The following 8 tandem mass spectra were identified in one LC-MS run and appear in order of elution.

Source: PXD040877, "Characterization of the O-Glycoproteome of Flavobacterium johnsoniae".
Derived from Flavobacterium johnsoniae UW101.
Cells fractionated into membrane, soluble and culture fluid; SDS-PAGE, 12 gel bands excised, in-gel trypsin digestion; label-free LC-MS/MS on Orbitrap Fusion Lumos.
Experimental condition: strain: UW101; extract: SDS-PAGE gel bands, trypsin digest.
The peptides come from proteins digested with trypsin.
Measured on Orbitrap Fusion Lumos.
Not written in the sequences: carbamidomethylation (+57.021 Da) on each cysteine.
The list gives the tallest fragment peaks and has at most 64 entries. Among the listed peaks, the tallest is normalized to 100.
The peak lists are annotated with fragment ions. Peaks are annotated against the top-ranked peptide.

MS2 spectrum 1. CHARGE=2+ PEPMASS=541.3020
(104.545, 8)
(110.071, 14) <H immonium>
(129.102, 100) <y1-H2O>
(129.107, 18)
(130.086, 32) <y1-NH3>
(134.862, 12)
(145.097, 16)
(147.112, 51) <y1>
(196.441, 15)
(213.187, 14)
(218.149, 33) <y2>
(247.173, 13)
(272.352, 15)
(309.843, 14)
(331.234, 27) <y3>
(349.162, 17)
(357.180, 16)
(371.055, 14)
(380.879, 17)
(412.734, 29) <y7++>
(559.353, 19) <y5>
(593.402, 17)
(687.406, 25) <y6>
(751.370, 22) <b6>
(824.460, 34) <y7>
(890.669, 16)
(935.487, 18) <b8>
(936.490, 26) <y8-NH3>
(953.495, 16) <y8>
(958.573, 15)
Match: KEHQLDIAK (confidence 99%)
Backbone bonds with an ion: 7 of 8
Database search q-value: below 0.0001
Source protein: Uncharacterized protein (Fjoh_4288, A5FBW9)
Taxon: Flavobacterium johnsoniae

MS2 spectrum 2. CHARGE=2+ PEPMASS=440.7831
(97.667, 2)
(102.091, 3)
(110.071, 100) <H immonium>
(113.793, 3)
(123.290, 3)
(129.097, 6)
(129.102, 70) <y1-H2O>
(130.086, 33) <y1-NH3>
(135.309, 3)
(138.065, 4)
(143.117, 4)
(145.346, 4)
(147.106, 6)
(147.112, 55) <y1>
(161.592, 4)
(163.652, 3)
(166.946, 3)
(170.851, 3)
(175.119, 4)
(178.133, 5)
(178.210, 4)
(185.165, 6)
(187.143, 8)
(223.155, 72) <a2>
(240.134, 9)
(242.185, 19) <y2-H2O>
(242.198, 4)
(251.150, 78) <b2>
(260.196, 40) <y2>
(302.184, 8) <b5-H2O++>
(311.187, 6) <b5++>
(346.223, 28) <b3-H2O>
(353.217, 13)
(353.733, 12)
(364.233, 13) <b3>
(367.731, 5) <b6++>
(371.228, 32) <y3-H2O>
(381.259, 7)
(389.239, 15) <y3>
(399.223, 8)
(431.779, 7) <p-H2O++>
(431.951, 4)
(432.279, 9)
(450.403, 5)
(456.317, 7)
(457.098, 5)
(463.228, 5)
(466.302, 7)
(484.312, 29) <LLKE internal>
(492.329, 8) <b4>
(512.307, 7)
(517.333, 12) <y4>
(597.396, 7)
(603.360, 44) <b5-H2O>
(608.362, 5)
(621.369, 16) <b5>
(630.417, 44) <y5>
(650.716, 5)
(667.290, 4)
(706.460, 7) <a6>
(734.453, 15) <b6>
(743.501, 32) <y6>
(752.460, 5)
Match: HLLKEIK (confidence 99%)
Backbone bonds with an ion: 6 of 6
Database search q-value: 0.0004
Source protein: Aspartate--tRNA ligase (aspS, A5FKJ2)
Taxon: Flavobacterium johnsoniae

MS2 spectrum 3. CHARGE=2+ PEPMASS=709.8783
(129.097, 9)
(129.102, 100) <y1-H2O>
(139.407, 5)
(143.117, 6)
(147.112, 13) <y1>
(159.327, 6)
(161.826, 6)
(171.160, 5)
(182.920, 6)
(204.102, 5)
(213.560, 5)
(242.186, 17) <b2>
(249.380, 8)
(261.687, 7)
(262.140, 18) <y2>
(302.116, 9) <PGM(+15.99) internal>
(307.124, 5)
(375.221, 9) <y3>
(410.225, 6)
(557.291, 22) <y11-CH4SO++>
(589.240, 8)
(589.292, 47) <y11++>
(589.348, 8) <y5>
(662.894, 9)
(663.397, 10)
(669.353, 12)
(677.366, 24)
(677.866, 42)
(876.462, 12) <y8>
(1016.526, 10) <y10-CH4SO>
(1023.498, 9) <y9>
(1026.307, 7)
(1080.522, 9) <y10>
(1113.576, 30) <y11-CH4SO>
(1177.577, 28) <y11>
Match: LKPGM(+15.99)TADITIDK (confidence 99%)
Backbone bonds with an ion: 8 of 12
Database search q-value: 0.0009
Source protein: Efflux transporter, RND family, MFP subunit (Fjoh_4294, A5FBX5)
Taxon: Flavobacterium johnsoniae

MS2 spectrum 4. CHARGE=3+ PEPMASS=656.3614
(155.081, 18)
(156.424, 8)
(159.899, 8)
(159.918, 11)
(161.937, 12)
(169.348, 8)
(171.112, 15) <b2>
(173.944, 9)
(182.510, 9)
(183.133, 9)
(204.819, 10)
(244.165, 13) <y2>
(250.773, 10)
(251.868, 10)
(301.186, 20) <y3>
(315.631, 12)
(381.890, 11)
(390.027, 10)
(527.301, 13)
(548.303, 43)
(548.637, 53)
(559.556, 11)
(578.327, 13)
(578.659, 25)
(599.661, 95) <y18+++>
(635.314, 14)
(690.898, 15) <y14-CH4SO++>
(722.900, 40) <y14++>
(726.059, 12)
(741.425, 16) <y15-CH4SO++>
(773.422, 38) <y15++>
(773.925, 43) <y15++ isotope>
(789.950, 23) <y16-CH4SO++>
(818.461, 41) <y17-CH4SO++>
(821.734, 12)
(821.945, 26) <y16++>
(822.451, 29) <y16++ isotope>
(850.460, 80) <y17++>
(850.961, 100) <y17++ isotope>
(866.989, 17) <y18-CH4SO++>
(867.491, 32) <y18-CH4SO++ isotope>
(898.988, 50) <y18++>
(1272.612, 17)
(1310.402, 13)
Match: GIPGPTGTIRGEM(+15.99)GVVKGPK (confidence 90%)
Backbone bonds with an ion: 7 of 19
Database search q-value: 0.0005
Source protein: GldM (gldM, A5FIT0)
Taxon: Flavobacterium johnsoniae

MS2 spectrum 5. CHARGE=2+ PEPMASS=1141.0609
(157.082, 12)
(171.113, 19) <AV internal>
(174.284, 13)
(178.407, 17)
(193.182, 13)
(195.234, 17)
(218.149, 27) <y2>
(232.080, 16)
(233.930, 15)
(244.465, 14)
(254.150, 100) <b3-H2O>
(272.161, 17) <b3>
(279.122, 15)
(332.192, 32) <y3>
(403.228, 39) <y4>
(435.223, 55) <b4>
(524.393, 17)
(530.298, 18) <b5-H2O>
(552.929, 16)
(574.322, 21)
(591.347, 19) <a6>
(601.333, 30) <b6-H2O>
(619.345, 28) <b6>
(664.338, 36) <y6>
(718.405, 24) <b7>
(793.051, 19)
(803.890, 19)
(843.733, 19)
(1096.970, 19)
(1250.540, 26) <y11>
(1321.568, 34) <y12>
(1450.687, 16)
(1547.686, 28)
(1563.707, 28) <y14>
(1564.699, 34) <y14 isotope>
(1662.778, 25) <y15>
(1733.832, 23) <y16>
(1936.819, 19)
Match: GTLYLAVNKANNNEDNFANAK (confidence 99%)
Backbone bonds with an ion: 11 of 20
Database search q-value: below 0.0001
Source protein: Tetratricopeptide TPR_2 repeat protein (Fjoh_2585, A5FGQ1)
Taxon: Flavobacterium johnsoniae

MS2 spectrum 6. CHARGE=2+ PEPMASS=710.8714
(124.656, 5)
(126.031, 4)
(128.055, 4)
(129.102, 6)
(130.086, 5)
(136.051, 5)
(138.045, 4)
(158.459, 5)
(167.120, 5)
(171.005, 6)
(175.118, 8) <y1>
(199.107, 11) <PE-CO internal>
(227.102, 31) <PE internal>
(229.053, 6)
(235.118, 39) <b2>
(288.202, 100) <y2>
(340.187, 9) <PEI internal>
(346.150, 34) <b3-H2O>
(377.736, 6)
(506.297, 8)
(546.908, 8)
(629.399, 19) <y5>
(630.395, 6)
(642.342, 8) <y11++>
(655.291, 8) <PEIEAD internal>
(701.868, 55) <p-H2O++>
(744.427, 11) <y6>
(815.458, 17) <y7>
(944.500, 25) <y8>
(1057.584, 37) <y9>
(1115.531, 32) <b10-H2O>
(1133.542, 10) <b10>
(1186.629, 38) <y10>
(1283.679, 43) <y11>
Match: HPEIEADLIDLR (confidence 99%)
Backbone bonds with an ion: 9 of 11
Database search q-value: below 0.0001
Source protein: Dehydrogenase, E1 component (Fjoh_2840, A5FG15)
Taxon: Flavobacterium johnsoniae

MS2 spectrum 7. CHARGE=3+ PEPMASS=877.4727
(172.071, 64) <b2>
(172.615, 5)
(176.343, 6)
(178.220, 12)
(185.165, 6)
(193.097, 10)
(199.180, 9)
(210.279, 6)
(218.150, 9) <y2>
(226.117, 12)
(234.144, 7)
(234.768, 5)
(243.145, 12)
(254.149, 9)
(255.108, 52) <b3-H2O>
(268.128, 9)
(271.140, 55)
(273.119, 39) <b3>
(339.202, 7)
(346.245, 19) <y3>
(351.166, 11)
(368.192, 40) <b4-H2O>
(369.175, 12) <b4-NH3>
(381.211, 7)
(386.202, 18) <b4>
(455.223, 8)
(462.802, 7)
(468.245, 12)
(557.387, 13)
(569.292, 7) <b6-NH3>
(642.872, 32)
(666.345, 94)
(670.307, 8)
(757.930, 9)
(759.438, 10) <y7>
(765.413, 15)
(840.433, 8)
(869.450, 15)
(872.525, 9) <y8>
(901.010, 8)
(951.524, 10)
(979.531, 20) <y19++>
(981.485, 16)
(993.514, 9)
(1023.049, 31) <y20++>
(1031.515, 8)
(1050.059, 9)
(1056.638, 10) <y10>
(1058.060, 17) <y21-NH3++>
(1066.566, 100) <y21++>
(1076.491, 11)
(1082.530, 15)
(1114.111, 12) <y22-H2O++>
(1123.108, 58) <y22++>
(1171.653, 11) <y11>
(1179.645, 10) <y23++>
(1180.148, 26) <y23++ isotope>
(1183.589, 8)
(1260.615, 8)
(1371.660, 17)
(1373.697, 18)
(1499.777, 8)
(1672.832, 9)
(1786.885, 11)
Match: NGTLISSGTGQTSRVDALIQAVDKAK (confidence 90%)
Backbone bonds with an ion: 12 of 25
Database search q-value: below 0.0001
Source protein: Bifunctional purine biosynthesis protein PurH (purH, A5FJX9)
Taxon: Flavobacterium johnsoniae

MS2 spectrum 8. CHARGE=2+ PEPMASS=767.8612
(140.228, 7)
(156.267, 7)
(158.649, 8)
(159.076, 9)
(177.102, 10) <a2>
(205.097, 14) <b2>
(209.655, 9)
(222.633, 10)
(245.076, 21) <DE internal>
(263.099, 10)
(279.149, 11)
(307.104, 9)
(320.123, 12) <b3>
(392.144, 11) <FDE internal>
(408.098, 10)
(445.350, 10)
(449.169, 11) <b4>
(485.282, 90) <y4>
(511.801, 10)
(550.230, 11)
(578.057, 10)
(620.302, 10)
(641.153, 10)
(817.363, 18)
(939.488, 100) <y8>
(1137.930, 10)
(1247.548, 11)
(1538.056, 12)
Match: GFDEFPEIDPNVR (confidence 90%)
Backbone bonds with an ion: 5 of 12
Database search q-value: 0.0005
Source protein: tRNA dimethylallyltransferase (miaA, A5FE96)
Taxon: Flavobacterium johnsoniae